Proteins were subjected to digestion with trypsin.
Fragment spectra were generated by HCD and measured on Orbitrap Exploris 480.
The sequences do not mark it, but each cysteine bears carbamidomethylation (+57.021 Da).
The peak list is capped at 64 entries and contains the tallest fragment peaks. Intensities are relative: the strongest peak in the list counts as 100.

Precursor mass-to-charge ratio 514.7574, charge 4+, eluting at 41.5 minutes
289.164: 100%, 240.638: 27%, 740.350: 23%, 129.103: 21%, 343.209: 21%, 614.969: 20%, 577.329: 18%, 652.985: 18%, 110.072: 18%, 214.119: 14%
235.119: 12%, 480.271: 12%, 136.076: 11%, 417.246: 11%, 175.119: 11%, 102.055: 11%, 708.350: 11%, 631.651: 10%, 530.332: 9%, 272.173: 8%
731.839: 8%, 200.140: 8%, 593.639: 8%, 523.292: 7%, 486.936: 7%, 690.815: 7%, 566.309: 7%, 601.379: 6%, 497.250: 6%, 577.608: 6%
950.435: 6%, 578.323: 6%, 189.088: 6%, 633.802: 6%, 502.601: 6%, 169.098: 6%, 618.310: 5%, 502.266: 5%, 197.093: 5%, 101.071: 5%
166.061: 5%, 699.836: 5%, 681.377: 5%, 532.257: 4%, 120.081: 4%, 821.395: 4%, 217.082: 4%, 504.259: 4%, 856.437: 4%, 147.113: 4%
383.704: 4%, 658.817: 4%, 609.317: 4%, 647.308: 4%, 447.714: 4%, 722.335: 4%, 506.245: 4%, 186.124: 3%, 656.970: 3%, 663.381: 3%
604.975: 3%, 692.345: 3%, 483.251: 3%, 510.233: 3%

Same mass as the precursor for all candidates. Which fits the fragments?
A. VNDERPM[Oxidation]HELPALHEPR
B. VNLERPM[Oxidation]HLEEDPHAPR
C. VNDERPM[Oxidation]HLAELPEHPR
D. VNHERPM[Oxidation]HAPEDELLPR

Final answer: B, VNLERPM[Oxidation]HLEEDPHAPR.

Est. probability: 99%
Fragment annotation:
imm E: 102.055
imm H: 110.072
int. AP: 169.098
y1: 175.119
a2: 186.124
b2-NH3: 197.093
b2: 214.119
int. PH: 235.119
y4^2: 240.638
y2: 272.173
y5^2: 289.164
y3: 343.209
y4: 480.271
b8^2: 497.250
y9^2: 532.257
y5: 577.329
b10-H2O^2: 609.317
y15^3: 614.969
b10^2: 618.310
y16^3: 652.985
y6: 692.345
b12-NH3^2: 731.839
b12^2: 740.350
y7: 821.395
b7: 856.437
y8: 950.435